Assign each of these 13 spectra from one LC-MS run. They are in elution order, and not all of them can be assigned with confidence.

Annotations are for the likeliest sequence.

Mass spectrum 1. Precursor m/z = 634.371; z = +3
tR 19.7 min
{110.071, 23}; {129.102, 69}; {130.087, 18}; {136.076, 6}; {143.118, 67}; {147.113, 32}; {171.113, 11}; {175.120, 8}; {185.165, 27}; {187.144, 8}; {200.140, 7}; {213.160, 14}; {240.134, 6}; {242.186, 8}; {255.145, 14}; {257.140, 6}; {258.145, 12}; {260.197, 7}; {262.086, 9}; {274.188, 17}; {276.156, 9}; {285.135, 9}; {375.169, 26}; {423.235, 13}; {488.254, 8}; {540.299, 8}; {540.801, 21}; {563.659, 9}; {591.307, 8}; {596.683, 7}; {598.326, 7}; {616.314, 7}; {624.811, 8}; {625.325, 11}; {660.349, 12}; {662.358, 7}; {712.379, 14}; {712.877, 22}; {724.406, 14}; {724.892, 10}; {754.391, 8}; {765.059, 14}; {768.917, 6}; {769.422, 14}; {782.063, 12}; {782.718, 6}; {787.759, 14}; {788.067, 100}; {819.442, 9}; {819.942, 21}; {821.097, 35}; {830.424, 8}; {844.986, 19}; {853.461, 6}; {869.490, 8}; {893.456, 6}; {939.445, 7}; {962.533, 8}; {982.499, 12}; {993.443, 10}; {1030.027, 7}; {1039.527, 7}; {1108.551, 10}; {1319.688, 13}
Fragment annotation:
147.113	y1+ +K
260.197	y2+ +L
1319.688	y11+
660.349	y11++
724.406	y12++ +K
844.986	y14++ +LK
563.659	y14+++
596.683	y15+++ +V
213.160	b2+ +LV
129.102	y1-H2O+
130.087	y1-NH3+
242.186	y2-H2O+
869.490	b15-NH3++
185.165	a2+
Peptide matches: {"LVLKKPIESFKNDELK": 0.90}
Cleavages seen: 6 of 15 | Measured neutral mass: 1900.091 Da | Residues the ladder does not order: L3-K4, P6-E14

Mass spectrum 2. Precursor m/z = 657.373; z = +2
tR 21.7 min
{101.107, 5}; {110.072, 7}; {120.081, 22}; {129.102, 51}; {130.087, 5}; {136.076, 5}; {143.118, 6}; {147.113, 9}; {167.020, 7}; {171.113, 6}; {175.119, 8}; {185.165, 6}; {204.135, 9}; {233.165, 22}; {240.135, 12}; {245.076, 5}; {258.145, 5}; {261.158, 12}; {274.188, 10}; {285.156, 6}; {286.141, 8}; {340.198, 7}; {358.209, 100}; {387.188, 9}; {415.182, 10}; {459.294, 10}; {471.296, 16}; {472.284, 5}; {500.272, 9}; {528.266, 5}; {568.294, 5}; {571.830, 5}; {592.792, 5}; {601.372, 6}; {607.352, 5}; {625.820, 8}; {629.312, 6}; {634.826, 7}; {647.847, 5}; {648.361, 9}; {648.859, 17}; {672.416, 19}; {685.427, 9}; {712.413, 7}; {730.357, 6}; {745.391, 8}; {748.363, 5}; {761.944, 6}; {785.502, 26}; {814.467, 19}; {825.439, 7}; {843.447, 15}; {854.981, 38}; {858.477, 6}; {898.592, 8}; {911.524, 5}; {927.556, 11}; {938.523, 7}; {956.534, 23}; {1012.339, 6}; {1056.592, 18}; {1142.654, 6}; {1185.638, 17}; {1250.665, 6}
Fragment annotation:
147.113	y1+ +K
204.135	y2+ +G
261.158	y3+ +G
358.209	y4+ +P
471.296	y5+ +L
685.427	y7+ +TI
814.467	y8+ +E
927.556	y9+ +I
1056.592	y10+ +E
1185.638	y11+ +E
258.145	b2+ +KE
387.188	b3+ +E
500.272	b4+ +I
629.312	b5+ +E
730.357	b6+ +T
843.447	b7+ +I
956.534	b8+ +L
129.102	y1-H2O+
130.087	y1-NH3+
340.198	y4-H2O+
240.135	b2-H2O+
825.439	b7-H2O+
938.523	b8-H2O+
101.107	a1+
648.361	precursor-H2O++
648.859	precursor-NH3++
Peptide matches: {"KEEIETILPGGK": 0.99}
Cleavages seen: 11 of 11 | Measured neutral mass: 1312.731 Da | Residues the ladder does not order: none

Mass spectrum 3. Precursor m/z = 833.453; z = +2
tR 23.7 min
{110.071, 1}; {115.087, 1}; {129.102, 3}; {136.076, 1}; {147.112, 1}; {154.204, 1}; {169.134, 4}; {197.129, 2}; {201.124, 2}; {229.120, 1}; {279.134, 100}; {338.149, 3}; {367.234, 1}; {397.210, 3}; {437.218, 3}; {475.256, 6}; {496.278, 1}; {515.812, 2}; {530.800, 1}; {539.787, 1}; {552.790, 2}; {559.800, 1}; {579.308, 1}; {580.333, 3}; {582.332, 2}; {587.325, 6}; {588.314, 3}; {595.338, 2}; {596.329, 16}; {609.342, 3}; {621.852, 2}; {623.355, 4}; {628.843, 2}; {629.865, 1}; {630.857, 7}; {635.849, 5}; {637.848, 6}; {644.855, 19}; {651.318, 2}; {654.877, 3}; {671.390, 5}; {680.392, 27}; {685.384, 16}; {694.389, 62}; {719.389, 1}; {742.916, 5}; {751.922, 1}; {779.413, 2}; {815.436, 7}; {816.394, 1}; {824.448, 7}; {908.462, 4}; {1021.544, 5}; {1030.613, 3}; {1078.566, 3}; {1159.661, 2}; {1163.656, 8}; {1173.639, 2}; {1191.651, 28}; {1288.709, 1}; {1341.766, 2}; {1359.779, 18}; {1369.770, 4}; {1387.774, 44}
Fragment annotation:
279.134	y2+ +PY
475.256	y4+ +PV
654.877	y11++
229.120	b2+ +EV
651.318	b5+ +EHR
779.413	b6+ +K
908.462	b7+ +E
1021.544	b8+ +I
1078.566	b9+ +G
539.787	b9++
1191.651	b10+ +L
596.329	b10++
1288.709	b11+ +P
644.855	b11++
1387.774	b12+ +V
694.389	b12++
742.916	b13++ +P
1173.639	b10-H2O+
587.325	b10-H2O++
635.849	b11-H2O++
1369.770	b12-H2O+
685.384	b12-H2O++
201.124	a2+
1163.656	a10+
1359.779	a12+
824.448	precursor-H2O++
169.134	int(PV-CO)
197.129	int(PV)
367.234	int(GLPV)
110.071	imm H
136.076	imm Y
Peptide matches: {"EVEHRKEIGLPVPY": 0.99}
Cleavages seen: 11 of 13 | Measured neutral mass: 1664.891 Da | Residues the ladder does not order: E1-V2, H4-R5

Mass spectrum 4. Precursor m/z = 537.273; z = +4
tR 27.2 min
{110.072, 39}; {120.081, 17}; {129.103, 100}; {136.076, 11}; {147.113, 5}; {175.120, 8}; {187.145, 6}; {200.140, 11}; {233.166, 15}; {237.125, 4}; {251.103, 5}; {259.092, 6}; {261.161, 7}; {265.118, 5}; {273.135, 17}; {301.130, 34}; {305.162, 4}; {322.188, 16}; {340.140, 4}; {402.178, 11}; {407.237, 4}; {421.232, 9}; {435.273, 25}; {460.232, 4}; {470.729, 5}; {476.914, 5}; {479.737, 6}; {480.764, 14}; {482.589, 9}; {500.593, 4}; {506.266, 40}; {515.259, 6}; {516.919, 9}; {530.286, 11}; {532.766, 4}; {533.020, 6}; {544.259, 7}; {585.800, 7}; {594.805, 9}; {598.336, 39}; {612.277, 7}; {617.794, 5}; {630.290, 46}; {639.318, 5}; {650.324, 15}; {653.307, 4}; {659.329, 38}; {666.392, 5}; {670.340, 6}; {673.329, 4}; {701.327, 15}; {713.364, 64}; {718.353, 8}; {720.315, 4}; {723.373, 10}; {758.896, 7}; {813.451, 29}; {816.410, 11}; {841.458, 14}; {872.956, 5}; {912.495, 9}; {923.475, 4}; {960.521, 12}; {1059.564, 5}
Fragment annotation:
175.120	y1+ +R
322.188	y2+ +F
435.273	y3+ +I
598.336	y4+ +Y
713.364	y5+ +D
841.458	y6+ +K
421.232	y6++
912.495	y7+ +A
1059.564	y8+ +F
530.286	y8++
594.805	y9++ +E
659.329	y10++ +E
723.373	y11++ +K
482.589	y11+++
758.896	y12++ +A
506.266	y12+++
816.410	y13++ +D
872.956	y14++ +I
923.475	y15++ +T
670.340	y16+++ +Y
301.130	b2+ +HY
402.178	b3+ +T
515.259	b4+ +I
630.290	b5+ +D
701.327	b6+ +A
479.737	b8++ +KE
544.259	b9++ +E
617.794	b10++ +F
653.307	b11++ +A
516.919	b13+++ +KD
305.162	y2-NH3+
585.800	y9-H2O++
650.324	y10-H2O++
612.277	b5-H2O+
470.729	b8-H2O++
273.135	a2+
673.329	a6+
532.766	precursor-H2O++++
533.020	precursor-NH3++++
200.140	int(AK)
233.166	int(IF-CO)
237.125	int(YT-CO)
259.092	int(EE)
261.161	int(IF)
265.118	int(YT)
110.072	imm H
120.081	imm F
136.076	imm Y
Peptide matches: {"HYTIDAKEEFAKDYIFR": 0.99}
Cleavages seen: 16 of 16 | Measured neutral mass: 2145.063 Da | Residues the ladder does not order: none

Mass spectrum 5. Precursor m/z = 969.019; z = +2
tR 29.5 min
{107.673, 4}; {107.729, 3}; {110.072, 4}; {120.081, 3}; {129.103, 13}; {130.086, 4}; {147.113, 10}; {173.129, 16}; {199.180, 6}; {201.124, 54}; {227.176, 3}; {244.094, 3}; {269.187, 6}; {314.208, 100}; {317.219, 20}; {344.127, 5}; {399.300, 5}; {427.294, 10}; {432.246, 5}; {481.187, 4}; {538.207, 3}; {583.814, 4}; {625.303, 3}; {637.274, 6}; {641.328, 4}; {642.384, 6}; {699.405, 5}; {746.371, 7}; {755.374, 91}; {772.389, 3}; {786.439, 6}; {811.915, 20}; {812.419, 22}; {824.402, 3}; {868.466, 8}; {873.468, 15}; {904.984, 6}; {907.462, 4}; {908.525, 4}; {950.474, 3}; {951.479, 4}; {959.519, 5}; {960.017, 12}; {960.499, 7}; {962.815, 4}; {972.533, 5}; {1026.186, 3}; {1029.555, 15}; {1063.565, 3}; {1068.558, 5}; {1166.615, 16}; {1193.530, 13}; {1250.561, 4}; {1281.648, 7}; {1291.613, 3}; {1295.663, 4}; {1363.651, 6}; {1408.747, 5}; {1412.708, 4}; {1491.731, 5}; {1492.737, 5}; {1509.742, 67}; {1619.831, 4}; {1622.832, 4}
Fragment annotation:
147.113	y1+ +K
317.219	y3+ +GI
432.246	y4+ +D
642.384	y6+ +PL
699.405	y7+ +G
786.439	y8+ +S
873.468	y9+ +S
972.533	y10+ +V
1029.555	y11+ +G
1166.615	y12+ +H
583.814	y12++
1281.648	y13+ +D
641.328	y13++
1509.742	y15+ +PM
755.374	y15++
1622.832	y16+ +I
811.915	y16++
868.466	y17++ +I
201.124	b2+ +TV
314.208	b3+ +I
427.294	b4+ +I
1063.565	b10+
129.103	y1-H2O+
130.086	y1-NH3+
1491.731	y15-H2O+
746.371	y15-H2O++
173.129	a2+
399.300	a4+
959.519	precursor-H2O++
199.180	int(II-CO)
227.176	int(II)
344.127	int(PMD)
481.187	int(PMDH)
538.207	int(PMDHG)
637.274	int(PMDHGV)
110.072	imm H
812.419	y16++ M+1
960.017	precursor-H2O++ M+1
1492.737	y15-H2O+ M+1
Peptide matches: {"TVIIPMDHGVSSGPLDGIK with an M+1 precursor": 0.90}
Cleavages seen: 14 of 18 | Measured neutral mass: 1936.023 Da (M+1 peak) | Residues the ladder does not order: T1-V2, P5-M6, P14-L15, G17-I18

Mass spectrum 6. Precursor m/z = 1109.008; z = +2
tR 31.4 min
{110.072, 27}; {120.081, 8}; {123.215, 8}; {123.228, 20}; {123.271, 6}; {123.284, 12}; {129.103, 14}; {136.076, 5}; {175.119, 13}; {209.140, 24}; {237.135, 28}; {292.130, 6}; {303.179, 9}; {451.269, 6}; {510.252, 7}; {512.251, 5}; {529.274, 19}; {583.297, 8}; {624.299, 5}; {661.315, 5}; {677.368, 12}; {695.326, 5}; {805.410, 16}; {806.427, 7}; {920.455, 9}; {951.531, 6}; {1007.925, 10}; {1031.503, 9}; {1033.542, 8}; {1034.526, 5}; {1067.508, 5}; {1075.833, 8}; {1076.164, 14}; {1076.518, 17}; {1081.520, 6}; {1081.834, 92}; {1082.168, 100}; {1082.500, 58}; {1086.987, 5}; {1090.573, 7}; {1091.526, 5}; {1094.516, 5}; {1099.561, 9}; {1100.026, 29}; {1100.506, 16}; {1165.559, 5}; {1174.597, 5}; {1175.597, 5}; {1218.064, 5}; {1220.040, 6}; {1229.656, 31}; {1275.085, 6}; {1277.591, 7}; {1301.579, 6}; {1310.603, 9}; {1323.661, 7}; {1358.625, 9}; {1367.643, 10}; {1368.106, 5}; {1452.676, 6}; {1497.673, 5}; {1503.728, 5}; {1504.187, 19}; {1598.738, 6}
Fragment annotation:
175.119	y1+ +R
451.269	y3+ +IY
677.368	y5+ +PE
1165.559	y9+
583.297	y9++
292.130	b3+ +SGF
1277.591	y10-NH3+
1497.673	y12-NH3+
1598.738	y13-NH3+
1100.506	precursor-NH3++
120.081	imm F
136.076	imm Y
Peptide matches: {"SGFFYTGYESMNRPEIYR": 0.90}
Cleavages seen: 5 of 17 | Measured neutral mass: 2216.001 Da | Residues the ladder does not order: S1-F3, F4-E9, S10-R13, P14-E15, I16-Y17

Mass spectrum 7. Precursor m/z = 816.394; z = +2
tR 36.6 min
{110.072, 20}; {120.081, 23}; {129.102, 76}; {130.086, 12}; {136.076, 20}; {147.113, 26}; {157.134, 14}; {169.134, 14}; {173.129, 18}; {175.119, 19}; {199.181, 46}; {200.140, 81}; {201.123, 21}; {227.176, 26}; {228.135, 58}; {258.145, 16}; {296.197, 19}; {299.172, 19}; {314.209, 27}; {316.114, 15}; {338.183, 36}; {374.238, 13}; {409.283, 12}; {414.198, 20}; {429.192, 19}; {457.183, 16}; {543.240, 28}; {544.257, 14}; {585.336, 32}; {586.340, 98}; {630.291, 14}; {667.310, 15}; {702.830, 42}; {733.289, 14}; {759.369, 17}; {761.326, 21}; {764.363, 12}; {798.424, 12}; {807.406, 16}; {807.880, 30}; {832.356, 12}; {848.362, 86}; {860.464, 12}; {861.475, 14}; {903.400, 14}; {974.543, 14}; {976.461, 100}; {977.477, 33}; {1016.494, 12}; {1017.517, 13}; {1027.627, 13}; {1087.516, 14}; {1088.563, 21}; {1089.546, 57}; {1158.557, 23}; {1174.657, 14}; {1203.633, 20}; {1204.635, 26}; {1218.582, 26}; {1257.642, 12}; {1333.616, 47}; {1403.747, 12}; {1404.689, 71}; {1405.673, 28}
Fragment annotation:
175.119	y1+ +R
338.183	y2+ +Y
630.291	y4+ +YE
761.326	y5+ +M
848.362	y6+ +S
976.461	y7+ +K
1089.546	y8+ +I
1218.582	y9+ +E
1333.616	y10+ +D
667.310	y10++
702.830	y11++ +A
759.369	y12++ +L
228.135	b2+ +NL
299.172	b3+ +A
414.198	b4+ +D
543.240	b5+ +E
200.140	a2+
807.880	precursor-NH3++
316.114	int(ADE)
136.076	imm Y
Peptide matches: {"NLADEIKSMYEYR": 0.99}
Cleavages seen: 11 of 12 | Measured neutral mass: 1630.773 Da | Residues the ladder does not order: Y10-E11
Apparently also in the isolation window: GFDHFEVALAAVVQK (2+, m/z 815.94): y1+ 147.113, y3+ 374.238, b4+ 457.183, b8+ 903.400, b10+ 1087.516, b11+ 1158.557

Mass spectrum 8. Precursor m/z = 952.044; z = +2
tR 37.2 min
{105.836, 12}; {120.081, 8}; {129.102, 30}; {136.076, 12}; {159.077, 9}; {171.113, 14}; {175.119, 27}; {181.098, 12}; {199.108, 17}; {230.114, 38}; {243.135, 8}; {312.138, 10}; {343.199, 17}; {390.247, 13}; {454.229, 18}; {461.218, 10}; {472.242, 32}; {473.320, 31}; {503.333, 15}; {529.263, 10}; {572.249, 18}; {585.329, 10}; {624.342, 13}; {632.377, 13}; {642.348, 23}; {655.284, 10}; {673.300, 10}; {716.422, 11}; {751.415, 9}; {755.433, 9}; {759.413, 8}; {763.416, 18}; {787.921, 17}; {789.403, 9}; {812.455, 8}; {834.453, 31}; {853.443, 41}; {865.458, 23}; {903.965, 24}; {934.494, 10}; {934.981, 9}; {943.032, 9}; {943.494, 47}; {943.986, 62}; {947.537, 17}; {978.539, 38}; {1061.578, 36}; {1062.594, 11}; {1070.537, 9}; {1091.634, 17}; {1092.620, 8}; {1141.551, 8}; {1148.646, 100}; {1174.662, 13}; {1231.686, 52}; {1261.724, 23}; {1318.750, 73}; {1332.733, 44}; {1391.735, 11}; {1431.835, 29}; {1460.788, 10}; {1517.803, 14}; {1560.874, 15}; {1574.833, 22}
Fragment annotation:
175.119	y1+ +R
473.320	y4+ +GKL
751.415	y6+ +YD
865.458	y7+ +N
978.539	y8+ +I
1091.634	y9+ +I
1148.646	y10+ +G
1261.724	y11+ +I
1318.750	y12+ +G
1431.835	y13+ +L
716.422	y13++
1560.874	y14+ +E
159.077	b2+ +SA
230.114	b3+ +A
343.199	b4+ +L
472.242	b5+ +E
585.329	b6+ +L
642.348	b7+ +G
755.433	b8+ +I
812.455	b9+ +G
454.229	b5-H2O+
624.342	b7-H2O+
943.032	precursor-H2O++
171.113	int(LG)
243.135	int(LE)
136.076	imm Y
Peptide matches: {"SAALELGIGIINYDGKLR": 0.99}
Cleavages seen: 13 of 17 | Measured neutral mass: 1902.073 Da | Residues the ladder does not order: S1-A2, Y13-D14, G15-L17

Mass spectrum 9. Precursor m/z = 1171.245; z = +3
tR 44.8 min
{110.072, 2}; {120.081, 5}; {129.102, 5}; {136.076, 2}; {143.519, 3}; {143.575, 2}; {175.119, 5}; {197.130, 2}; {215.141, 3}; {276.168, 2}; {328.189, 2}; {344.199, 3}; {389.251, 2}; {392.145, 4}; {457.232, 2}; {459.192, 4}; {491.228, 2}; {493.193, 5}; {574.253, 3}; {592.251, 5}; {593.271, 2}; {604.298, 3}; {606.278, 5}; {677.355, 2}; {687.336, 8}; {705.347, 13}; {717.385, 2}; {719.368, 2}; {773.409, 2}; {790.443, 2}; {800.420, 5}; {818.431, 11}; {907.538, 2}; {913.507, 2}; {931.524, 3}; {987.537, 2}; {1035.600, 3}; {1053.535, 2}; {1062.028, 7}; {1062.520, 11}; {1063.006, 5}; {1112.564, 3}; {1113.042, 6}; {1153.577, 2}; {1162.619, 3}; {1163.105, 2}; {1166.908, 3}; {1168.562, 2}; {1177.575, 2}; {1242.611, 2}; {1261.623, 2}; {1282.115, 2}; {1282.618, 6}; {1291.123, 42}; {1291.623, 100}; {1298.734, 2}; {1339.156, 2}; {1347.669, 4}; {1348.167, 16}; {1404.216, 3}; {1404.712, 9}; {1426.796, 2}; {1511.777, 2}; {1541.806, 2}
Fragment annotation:
175.119	y1+ +R
276.168	y2+ +T
389.251	y3+ +L
907.538	y7+
1035.600	y8+ +Q
1426.796	y11+ +EYV
1541.806	y12+ +D
1062.028	y17++
1112.564	y18++ +T
1242.611	y20++ +ME
1291.123	y21++ +P
1347.669	y22++ +I
1404.216	y23++ +L
215.141	b2+ +IT
606.278	b5+ +FED
705.347	b6+ +V
818.431	b7+ +L
931.524	b8+ +I
1168.562	y19-NH3++
1282.115	y21-H2O++
1282.618	y21-NH3++
1339.156	y22-NH3++
197.130	b2-H2O+
344.199	b3-H2O+
687.336	b6-H2O+
800.420	b7-H2O+
913.507	b8-H2O+
677.355	a6+
790.443	a7+
328.189	int(DVL)
392.145	int(FED)
457.232	int(EDVL)
459.192	int(PMET)
493.193	int(TFED)
110.072	imm H
120.081	imm F
136.076	imm Y
1291.623	y21++ M+1
1404.712	y23++ M+1
Peptide matches: {"ITFEDVLIPMETPESMHDEYVQNYLKLTR": 0.90}
Cleavages seen: 15 of 28 | Measured neutral mass: 3510.713 Da | Residues the ladder does not order: I1-T2, F3-D5, M10-E11, P13-H17, E19-V21, N23-K26

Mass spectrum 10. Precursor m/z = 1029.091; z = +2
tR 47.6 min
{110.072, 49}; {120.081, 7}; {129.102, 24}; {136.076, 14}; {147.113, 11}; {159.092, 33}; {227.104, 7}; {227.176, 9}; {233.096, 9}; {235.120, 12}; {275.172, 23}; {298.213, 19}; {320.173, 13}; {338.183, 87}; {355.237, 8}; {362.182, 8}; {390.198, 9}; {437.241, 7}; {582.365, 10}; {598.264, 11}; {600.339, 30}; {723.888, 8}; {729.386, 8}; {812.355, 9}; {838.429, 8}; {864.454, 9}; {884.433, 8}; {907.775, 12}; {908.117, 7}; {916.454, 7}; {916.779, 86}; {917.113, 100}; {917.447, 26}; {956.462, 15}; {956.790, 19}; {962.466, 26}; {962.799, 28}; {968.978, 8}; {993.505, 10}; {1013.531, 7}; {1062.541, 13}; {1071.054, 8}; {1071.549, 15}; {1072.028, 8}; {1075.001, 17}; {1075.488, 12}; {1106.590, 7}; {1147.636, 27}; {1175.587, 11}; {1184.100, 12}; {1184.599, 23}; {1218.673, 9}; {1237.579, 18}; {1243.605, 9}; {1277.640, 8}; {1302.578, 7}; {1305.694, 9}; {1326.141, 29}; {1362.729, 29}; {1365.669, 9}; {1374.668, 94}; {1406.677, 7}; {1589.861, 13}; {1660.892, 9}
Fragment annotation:
147.113	y1+ +K
838.429	y8+
1147.636	y11+ +PVI
1218.673	y12+ +A
1305.694	y13+ +S
1362.729	y14+ +G
1589.861	y17+ +GGI
1660.892	y18+ +A
227.176	b2+ +IL
298.213	b3+ +A
582.365	b7+
129.102	y1-H2O+
120.081	imm F
Peptide matches: {"ILAVAGGIGSAPVISAVEAFSK": 0.90}
Cleavages seen: 11 of 21 | Measured neutral mass: 2056.167 Da | Residues the ladder does not order: P12-I14, S15-S21

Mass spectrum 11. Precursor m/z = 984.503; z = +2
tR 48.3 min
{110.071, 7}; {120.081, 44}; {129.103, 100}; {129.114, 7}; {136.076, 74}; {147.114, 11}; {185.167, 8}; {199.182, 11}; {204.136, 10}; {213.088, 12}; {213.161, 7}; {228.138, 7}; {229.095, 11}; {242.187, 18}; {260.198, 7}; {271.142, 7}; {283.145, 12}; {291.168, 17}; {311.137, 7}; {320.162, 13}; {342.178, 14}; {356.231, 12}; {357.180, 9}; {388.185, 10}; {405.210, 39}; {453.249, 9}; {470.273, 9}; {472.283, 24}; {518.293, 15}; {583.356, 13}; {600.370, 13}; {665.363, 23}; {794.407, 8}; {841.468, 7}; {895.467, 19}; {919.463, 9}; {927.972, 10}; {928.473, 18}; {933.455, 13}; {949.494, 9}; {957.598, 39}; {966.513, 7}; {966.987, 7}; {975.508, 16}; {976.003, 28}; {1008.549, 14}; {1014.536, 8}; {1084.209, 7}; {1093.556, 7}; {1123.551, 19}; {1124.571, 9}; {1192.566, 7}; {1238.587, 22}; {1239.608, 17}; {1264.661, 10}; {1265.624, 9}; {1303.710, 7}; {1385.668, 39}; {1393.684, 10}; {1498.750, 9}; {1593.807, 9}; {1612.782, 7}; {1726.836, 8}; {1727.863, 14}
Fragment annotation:
147.114	y1+ +K
204.136	y2+ +G
291.168	y3+ +S
405.210	y4+ +N
518.293	y5+ +I
665.363	y6+ +F
794.407	y7+ +E
895.467	y8+ +T
1008.549	y9+ +L
1123.551	y10+ +D
1238.587	y11+ +D
1385.668	y12+ +F
1498.750	y13+ +L
1612.782	y14+ +N
1726.836	y15+ +N
927.972	y16++ +K
242.187	b2+ +IK
356.231	b3+ +N
470.273	b4+ +N
583.356	b5+ +L
129.103	y1-H2O+
388.185	y4-NH3+
919.463	y16-NH3++
453.249	b4-NH3+
975.508	precursor-H2O++
976.003	precursor-NH3++
229.095	int(NN)
342.178	int(NNL)
120.081	imm F
928.473	y16++ M+1
Peptide matches: {"IKNNLFDDLTEFINSGK": 0.90}
Cleavages seen: 16 of 16 | Measured neutral mass: 1966.991 Da | Residues the ladder does not order: none
Apparently also in the isolation window: GVYFDGSSIEGFVSIESSDMMLKPDLK (3+, m/z 984.48): y2+ 260.198, b3+ 320.162, y4+ 472.283, y5+ 600.370, y12+ 1393.684

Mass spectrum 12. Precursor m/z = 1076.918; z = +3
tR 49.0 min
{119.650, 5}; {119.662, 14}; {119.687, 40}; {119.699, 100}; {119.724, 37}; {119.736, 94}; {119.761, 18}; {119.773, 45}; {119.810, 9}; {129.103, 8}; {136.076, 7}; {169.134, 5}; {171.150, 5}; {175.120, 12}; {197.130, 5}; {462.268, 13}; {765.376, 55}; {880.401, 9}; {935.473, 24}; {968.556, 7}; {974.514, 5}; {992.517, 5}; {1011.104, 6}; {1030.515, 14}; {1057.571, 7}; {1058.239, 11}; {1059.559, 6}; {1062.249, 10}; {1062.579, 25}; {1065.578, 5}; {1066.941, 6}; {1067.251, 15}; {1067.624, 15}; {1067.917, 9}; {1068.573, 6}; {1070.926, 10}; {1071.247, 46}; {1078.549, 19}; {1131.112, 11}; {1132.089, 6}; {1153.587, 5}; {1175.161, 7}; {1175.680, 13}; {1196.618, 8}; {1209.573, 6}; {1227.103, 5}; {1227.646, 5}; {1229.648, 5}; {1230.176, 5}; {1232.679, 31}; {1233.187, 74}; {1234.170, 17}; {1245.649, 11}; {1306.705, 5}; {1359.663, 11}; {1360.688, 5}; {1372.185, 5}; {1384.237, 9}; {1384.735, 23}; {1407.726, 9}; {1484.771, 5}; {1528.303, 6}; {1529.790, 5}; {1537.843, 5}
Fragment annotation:
175.120	y1+ +R
462.268	y4+ +LSS
765.376	y7+ +SSE
880.401	y8+ +D
1209.573	y11+ +VTE
968.556	b9+
1175.161	b22++
1232.679	b23++ +D
1384.237	b26++ +SSE
171.150	a2+
1071.247	precursor-NH3+++
1233.187	b23++ M+1
1384.735	b26++ M+1
Peptide matches: {"VVSIANRVETNVLGAIINRVTEDSSELSSR": 0.60}
Measured neutral mass: 3227.732 Da

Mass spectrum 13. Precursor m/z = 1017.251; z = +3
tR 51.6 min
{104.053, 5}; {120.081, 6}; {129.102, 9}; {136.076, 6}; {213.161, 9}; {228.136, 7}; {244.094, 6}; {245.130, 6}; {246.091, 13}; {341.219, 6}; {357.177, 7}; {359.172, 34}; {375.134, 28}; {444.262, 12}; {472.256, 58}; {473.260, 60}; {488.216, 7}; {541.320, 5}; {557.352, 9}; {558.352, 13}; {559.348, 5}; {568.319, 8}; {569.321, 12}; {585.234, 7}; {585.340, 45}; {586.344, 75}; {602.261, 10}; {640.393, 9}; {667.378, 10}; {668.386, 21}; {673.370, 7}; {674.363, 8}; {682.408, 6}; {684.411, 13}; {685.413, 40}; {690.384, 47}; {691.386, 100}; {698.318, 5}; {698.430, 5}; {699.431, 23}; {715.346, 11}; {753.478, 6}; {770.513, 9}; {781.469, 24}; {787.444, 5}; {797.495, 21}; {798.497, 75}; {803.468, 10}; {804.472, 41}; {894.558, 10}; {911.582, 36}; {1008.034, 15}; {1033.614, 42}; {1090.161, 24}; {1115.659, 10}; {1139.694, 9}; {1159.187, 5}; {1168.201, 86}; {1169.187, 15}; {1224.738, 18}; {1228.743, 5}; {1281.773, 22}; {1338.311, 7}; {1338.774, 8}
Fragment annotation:
1115.659	y10+
1228.743	y11+ +I
1033.614	y19++
1090.161	y20++ +L
1139.694	y21++ +V
1168.201	y22++ +G
1224.738	y23++ +I
1281.773	y24++ +N
1338.311	y25++ +L
246.091	b2+ +MN
375.134	b3+ +E
488.216	b4+ +L
602.261	b5+ +N
715.346	b6+ +I
129.102	y1-H2O+
1159.187	y22-H2O++
585.234	b5-NH3+
698.318	b6-NH3+
341.219	int(LNI)
357.177	int(NEL)
104.053	imm M
Peptide matches: {"MNELNIGVLPVVDGEKLIGLITEKDIVK": 0.45, "MNELNIGVIPVVDGEKLIGLLTEKDIVK": 0.45}
Measured neutral mass: 3048.731 Da

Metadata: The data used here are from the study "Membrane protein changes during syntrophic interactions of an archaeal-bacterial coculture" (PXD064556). Organisms in this study: Nitratidesulfovibrio vulgaris str. Hildenborough and Methanococcus maripaludis S2. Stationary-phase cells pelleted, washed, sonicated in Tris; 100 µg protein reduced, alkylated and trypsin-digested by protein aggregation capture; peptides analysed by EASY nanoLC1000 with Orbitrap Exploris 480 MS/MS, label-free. Sample details: treatment: monoculture; material: whole cells; medium: CCMA medium, anaerobic, 37 °C; time: stationary phase. Digest: trypsin. Instrument: Orbitrap Exploris 480, HCD.